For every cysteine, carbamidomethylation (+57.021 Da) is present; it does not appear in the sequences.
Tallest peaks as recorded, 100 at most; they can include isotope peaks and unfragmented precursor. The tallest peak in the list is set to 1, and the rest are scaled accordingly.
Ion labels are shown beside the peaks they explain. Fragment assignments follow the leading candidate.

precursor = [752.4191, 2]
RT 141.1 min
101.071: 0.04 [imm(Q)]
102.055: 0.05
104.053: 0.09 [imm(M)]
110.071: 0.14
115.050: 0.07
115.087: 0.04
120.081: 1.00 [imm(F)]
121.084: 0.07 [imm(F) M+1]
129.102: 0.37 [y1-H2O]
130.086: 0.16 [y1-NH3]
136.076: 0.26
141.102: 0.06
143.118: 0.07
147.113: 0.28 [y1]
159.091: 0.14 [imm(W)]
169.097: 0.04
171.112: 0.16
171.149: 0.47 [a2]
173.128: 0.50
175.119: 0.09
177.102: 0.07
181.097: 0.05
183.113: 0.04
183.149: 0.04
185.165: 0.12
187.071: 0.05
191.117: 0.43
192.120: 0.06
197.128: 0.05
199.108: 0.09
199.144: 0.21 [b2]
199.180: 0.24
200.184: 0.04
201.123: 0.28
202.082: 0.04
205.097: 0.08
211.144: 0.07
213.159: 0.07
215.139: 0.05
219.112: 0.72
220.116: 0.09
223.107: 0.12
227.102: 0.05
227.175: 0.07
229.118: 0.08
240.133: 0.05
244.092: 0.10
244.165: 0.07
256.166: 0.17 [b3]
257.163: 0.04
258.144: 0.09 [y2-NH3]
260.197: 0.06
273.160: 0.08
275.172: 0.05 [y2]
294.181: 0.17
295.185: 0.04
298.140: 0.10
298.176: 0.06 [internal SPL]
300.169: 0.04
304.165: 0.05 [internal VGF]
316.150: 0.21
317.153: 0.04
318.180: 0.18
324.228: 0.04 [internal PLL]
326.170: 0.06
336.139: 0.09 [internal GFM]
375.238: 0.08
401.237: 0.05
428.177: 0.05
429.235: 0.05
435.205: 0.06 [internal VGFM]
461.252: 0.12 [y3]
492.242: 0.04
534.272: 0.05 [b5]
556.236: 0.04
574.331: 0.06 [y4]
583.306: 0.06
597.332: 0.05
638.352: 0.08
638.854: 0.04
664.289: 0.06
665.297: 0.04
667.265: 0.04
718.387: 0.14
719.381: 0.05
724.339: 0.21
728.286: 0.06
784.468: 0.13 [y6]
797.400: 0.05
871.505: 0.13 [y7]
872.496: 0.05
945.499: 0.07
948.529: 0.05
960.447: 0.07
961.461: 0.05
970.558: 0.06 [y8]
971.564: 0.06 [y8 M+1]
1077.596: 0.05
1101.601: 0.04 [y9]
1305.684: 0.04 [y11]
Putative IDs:
  VVGFMVSPLLWQK [high]
Elemental formula: C73H114N16O16S
Precursor mass error: -5.5 ppm
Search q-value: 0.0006
Stretches of unproven order: P8-L9

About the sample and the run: Cleaved with trypsin. Measured on Q Exactive (HCD).